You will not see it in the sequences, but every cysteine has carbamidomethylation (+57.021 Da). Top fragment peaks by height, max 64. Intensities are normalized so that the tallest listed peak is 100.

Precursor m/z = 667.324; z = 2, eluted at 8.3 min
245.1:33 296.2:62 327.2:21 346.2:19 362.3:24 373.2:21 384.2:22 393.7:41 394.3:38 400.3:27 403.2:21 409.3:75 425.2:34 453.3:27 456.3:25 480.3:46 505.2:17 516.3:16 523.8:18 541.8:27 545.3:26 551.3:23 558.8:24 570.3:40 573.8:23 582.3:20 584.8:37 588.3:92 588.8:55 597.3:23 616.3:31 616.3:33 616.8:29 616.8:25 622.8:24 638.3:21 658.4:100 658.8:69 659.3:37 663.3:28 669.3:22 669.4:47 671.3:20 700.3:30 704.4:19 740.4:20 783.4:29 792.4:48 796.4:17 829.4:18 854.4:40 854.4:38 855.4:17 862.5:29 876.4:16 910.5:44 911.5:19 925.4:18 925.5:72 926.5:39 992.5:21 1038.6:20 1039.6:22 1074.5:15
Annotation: 425.2: y3 | 783.4: y7 | 854.4: y8 | 925.5: y9 | 1038.6: y10 | 588.3: y11 2+ | 616.8: y12 2+ | 296.2: b3 | 409.3: b4 | 480.3: b5 | 551.3: b6 | 792.4: b9-H2O | 638.3: a7 | 658.4: parent-H2O 2+ | 926.5: y9 iso1
Interpretation: TGHIAADGSVYN[Deamidated]K [75%]

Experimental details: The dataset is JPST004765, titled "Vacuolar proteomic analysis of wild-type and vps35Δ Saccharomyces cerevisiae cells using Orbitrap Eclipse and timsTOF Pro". The biological source of the sample is Saccharomyces cerevisiae. Sample conditions: strain: BY4741; material: isolated vacuoles; genotype: vps35 deletion; time: stationary phase. Digestion of the proteins employed trypsin. Expect fragment mass errors of up to 0.5 m/z.